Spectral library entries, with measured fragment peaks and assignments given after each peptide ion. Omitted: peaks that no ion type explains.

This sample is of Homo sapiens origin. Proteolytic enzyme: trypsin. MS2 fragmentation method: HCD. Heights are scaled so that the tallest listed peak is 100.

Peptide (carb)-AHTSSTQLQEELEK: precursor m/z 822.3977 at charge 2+
129.102 24 y1-H2O
130.086 13 y1-NH3
147.113 34 y1
224.114 19 a2
230.114 7 TQ internal
239.114 27 HT internal
241.081 10 EE-H2O internal
242.149 12 QL internal
243.134 10 EL internal
252.109 100 b2
258.108 17 QE internal
258.145 30 y2-H2O
259.093 13 EE internal
276.155 26 y2
325.162 11 a3
335.146 11 b3-H2O
353.157 39 b3
371.194 10 LQE internal
387.150 11 QEE internal
389.239 34 y3
422.178 18 b4-H2O
440.188 13 b4
500.237 14 LQEE internal
500.274 9 y4-H2O
509.208 12 b5-H2O
518.282 23 y4
610.260 7 b6-H2O
647.325 28 y5
738.319 13 b7-H2O
765.376 16 y13²⁺
775.382 22 y6
813.397 10 p-H2O²⁺
869.413 17 b8
888.465 19 y7
997.479 9 b9
1117.573 12 y9
1204.607 17 y10
1291.636 40 y11
1374.669 10 y12-H2O
1392.685 45 y12
Probability: 0.99

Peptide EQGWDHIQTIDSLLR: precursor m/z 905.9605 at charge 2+
110.072 2 immonium H
175.119 11 y1
230.114 2 a2
240.098 3 b2-H2O
251.150 2 HI internal
253.092 3 DH internal
258.108 2 b2
271.178 2 y2-NH3
297.118 2 b3-H2O
359.138 2 GWD internal
488.319 37 y4
496.195 3 GWDH internal
598.343 14 y10²⁺
603.342 17 y5
716.431 7 y6
735.283 13 b6-H2O
748.900 3 y12²⁺
753.291 14 b6
777.408 17 y13²⁺
817.471 21 y7
832.429 3 y14-H2O²⁺
838.386 3 a7
848.370 4 b7-H2O
866.383 13 b7
896.951 100 p-H2O²⁺
928.524 12 y8-NH3
945.534 44 y8
976.430 4 b8-H2O
1058.623 28 y9
1077.466 4 b9-H2O
1195.681 23 y10
1310.711 19 y11
1323.601 5 b11
1553.815 5 y13
Probability: 0.99

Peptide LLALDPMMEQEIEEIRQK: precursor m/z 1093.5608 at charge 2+
104.053 5 immonium M
157.133 6 LA-CO internal
185.128 11 LA internal
199.180 42 a2
201.105 5 PM-CO internal
227.175 67 b2
229.099 7 PM internal
298.211 66 b3
300.154 22 ALD internal
360.141 5 PMM internal
383.301 11 a4
411.297 7 b4
413.238 23 LALD internal
431.272 22 y3
489.183 6 PMME internal
498.327 5 a5
526.321 29 b5
544.355 16 y4
673.398 17 y5
716.858 6 y11²⁺
746.281 5 PMMEQE internal
754.414 5 b7
802.442 21 y6
822.399 6 y13-NH3²⁺
822.901 7 y13-NH3²⁺ M+1
830.902 100 y13²⁺
888.417 15 y14²⁺
915.524 15 y7
944.958 8 y15²⁺
945.460 13 y15²⁺ M+1
980.477 17 y16²⁺
980.977 24 y16²⁺ M+1
1044.568 12 y8
1084.549 4 p-H2O²⁺
1172.618 18 y9
1283.656 4 y10-H2O
1301.669 24 y10
1432.714 16 y11
1563.737 7 y12
1643.773 9 y13-NH3
1660.803 71 y13
1661.802 85 y13 M+1
1775.824 20 y14
1776.826 24 y14 M+1
Probability: 0.99

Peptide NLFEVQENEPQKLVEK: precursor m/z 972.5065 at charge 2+
120.080 27 immonium F
129.102 20 y1-H2O
130.086 7 y1-NH3
147.113 12 y1
200.139 100 a2
211.107 10 b2-NH3
226.118 20 PQ internal
228.134 82 b2
249.123 11 FE-CO internal
258.144 26 y2-H2O
276.155 24 y2
277.117 47 FE internal
354.213 40 PQK internal
357.174 7 EVQ internal
357.194 8 b3-H2O
358.175 15 b3-NH3
375.201 74 b3
375.222 19 y3
376.185 16 FEV internal
390.202 7 LFE internal
467.296 10 PQKL internal
487.217 8 b4-NH3
488.306 19 y4
504.244 46 b4
566.364 18 PQKLV internal
575.315 8 a5
603.313 12 b5
616.401 16 y5
662.839 7 y11-NH3²⁺
695.406 18 PQKLVE internal
720.887 8 y12²⁺
841.511 63 y7
970.560 7 y8
1084.598 21 y9
1103.497 7 b9
1196.614 9 y10-NH3
1213.638 23 y10
1323.682 9 y11-H2O
1324.673 27 y11-NH3
1341.698 30 y11
1440.766 26 y12
1716.869 11 y14
Probability: 0.99